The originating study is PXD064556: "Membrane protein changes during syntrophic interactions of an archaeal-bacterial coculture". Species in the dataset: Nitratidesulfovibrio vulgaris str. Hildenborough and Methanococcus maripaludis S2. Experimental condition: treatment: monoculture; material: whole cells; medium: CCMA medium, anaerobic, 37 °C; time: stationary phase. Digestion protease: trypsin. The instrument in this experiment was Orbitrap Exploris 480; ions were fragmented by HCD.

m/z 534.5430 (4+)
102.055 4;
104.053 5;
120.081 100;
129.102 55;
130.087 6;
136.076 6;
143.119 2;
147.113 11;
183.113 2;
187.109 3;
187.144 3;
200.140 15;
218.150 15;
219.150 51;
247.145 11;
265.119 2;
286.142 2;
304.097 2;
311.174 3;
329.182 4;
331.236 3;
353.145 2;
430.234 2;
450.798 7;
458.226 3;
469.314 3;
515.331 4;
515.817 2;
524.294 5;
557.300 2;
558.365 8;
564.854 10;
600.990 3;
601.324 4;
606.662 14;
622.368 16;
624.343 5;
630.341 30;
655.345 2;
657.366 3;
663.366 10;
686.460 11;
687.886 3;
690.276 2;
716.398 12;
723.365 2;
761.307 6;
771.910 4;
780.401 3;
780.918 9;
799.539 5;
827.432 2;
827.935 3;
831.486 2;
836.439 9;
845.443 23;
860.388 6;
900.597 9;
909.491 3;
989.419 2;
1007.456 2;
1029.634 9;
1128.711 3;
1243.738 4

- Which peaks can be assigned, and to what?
  120.081: imm(F)
129.102: y1-H2O
219.150: a2
630.341: y17³⁺
845.443: y15²⁺
622.368: y11²⁺
218.150: y2
200.140: y2-H2O
606.662: y16³⁺
716.398: y13²⁺
686.460: y6
147.113: y1
247.145: b2
663.366: y18³⁺
564.854: y10²⁺
836.439: y15-H2O²⁺
1029.634: y9
900.597: y8
780.918: y14²⁺
558.365: y5
450.798: y8²⁺
130.087: y1-NH3
104.053: imm(M)
799.539: y7
771.910: y14-H2O²⁺
329.182: int. AKE
102.055: imm(E)
1243.738: y11
331.236: y3
909.491: y16²⁺
311.174: int. AKE-H2O
1128.711: y10
458.226: int. AKEE
469.314: int. LKNL
687.886: y12²⁺
780.401: b14-H2O²⁺
304.097: int. GMD
1007.456: b9

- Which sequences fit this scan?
  FVAKEEGMDVETLKNLIAK [very high]

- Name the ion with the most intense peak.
  The peak at m/z 120.081 belongs to imm(F), i.e. the immonium ion of phenylalanine.